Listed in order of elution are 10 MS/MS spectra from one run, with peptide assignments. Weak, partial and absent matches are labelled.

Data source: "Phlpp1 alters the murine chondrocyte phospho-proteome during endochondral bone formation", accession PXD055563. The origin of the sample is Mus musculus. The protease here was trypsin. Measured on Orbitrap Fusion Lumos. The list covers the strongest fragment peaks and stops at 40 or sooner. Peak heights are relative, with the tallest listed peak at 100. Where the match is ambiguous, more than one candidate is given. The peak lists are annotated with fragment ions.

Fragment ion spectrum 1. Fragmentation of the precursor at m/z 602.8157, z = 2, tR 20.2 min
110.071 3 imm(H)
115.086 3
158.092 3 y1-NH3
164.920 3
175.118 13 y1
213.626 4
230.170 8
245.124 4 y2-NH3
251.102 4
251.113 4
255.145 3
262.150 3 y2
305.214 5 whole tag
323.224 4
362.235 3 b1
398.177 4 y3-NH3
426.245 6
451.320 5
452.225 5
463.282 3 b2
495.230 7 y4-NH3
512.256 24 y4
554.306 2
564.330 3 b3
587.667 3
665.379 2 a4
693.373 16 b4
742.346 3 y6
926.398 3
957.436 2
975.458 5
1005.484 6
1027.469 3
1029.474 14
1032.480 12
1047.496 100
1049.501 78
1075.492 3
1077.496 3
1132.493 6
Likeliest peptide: [TMTpro]-GTTEPH[Oxidation]SR
Estimated confidence: 0.60
Lower-ranked matches: [TMTpro]-GTTEP[Oxidation]HSR (prob. 0.10)

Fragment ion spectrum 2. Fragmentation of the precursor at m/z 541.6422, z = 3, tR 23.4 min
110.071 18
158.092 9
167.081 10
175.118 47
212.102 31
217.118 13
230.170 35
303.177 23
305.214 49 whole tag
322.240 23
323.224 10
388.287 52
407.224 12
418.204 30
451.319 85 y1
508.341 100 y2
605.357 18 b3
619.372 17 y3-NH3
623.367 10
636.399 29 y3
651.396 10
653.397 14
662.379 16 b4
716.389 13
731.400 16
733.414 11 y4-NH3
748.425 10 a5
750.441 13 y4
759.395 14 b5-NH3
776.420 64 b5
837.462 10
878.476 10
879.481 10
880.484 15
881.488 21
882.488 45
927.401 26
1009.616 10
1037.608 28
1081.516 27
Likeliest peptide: [TMTpro]-KGDGNPNQGK[TMTpro]
Estimated confidence: 0.50
Lower-ranked matches: K[TMTpro]GDGNPNQGK[TMTpro] (prob. 0.45)

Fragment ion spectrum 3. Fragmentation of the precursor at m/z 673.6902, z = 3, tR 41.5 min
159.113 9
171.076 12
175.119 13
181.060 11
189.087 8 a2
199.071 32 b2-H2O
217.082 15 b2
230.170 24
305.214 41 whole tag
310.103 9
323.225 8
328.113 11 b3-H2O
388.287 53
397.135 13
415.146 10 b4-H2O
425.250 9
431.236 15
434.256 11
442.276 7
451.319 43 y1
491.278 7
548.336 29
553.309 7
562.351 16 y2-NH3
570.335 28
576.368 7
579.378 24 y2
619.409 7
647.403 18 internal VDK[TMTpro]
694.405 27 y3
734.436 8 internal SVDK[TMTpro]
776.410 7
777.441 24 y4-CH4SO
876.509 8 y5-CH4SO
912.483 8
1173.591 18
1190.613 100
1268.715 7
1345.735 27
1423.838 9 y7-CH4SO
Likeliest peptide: ESESVDK[TMTpro]VM[Oxidation]DQK[TMTpro]
Estimated confidence: 0.85
Lower-ranked matches: none
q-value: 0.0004

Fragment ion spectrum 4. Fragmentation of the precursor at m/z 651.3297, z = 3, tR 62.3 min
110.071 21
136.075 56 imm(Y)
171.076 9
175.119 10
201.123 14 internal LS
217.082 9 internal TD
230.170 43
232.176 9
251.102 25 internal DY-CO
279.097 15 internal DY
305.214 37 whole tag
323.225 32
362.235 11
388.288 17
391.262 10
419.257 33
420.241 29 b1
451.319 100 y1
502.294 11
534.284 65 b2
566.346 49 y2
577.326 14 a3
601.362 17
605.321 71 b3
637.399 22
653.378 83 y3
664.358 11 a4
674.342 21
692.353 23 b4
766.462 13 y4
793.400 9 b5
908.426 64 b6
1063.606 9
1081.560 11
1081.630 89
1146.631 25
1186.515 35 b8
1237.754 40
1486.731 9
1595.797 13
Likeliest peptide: [TMTpro]-N[Deamidated]NASTDYDLSDK[TMTpro]
Estimated confidence: 0.50
Lower-ranked matches: [TMTpro]-NN[Deamidated]ASTDYDLSDK[TMTpro] (prob. 0.50)

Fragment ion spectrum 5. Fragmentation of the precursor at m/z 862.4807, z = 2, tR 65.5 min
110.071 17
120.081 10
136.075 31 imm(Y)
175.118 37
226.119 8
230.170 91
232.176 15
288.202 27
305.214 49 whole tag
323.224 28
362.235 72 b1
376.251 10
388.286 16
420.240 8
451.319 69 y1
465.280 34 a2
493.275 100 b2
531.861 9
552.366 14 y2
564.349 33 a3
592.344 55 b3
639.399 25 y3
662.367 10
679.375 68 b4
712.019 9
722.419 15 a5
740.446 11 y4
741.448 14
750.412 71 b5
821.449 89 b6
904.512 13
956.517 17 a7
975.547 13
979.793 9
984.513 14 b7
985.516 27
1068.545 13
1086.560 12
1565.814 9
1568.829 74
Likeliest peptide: [TMTpro]-GMVSAAYTSTK[TMTpro]
Estimated confidence: 0.99
Lower-ranked matches: none
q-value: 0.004

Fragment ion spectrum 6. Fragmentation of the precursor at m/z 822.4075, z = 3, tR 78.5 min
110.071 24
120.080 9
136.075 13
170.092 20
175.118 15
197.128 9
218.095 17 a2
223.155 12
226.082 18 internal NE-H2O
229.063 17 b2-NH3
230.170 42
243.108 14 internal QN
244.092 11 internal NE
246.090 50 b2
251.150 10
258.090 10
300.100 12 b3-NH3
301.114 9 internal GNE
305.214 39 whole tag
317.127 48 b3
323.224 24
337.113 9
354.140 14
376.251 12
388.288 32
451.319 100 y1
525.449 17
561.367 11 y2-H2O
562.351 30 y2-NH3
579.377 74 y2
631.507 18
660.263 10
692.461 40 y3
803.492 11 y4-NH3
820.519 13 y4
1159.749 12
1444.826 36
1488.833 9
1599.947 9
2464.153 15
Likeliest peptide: NMALDMGNEIDAQNQQIQK[TMTpro]
Estimated confidence: 0.90
Lower-ranked matches: none
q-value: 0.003

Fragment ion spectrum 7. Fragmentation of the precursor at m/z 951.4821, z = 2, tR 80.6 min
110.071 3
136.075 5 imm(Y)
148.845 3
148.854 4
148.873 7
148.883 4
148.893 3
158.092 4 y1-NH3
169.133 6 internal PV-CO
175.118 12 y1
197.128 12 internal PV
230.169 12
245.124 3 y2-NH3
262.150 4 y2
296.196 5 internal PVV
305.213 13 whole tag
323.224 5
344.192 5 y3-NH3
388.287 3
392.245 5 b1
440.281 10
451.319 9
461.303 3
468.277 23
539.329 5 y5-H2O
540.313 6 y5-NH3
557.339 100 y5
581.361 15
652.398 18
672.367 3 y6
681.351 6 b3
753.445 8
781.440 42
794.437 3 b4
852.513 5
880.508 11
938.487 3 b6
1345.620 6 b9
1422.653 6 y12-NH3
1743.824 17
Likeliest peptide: [TMTpro]-SAW[Dioxidation]LSGYEDPVVSR
Estimated confidence: 0.90
Lower-ranked matches: none
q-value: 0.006

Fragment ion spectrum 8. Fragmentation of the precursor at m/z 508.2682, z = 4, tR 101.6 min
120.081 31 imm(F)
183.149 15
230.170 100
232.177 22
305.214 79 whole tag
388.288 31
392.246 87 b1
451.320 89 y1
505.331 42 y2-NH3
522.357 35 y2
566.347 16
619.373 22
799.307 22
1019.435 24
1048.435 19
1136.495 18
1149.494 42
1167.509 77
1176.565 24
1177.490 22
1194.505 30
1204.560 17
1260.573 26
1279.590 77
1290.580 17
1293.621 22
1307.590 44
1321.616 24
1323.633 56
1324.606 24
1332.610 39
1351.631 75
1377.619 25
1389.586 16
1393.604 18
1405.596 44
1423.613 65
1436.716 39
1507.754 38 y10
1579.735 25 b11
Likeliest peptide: [TMTpro]-SMTLFDTAWEAK[TMTpro], carrying a sodium ion in place of a proton (+21.982 Da) at an undetermined site
Estimated confidence: 0.40
Lower-ranked matches: none

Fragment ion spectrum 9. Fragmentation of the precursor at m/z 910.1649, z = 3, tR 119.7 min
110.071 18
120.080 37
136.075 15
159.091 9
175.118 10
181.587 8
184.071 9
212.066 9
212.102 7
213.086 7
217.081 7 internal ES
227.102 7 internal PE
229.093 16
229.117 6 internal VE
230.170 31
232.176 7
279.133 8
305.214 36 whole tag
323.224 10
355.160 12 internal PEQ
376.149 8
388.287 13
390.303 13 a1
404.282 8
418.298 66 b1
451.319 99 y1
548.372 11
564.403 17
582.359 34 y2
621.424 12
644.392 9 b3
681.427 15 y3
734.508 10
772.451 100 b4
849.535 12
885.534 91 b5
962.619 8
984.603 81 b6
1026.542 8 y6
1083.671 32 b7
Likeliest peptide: [TMTpro]-IPEQIVVVDSSMVESEVMK[TMTpro] via the M+1 peak
Estimated confidence: 0.99
Lower-ranked matches: none
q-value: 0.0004

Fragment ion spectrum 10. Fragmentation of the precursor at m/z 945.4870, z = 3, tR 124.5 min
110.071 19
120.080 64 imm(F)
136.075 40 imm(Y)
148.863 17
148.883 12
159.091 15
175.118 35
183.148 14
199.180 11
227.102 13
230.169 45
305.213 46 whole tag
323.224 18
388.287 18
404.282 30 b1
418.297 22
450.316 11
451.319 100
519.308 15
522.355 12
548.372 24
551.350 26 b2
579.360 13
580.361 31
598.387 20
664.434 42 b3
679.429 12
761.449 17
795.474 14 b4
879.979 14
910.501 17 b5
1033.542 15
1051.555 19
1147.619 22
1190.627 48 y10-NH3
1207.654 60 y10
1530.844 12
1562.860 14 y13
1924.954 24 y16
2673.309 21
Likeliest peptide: [TMTpro]-VFIMDSC[Carbamidomethyl]DELIPEYLNFIRGV
Estimated confidence: 0.90
Lower-ranked matches: none
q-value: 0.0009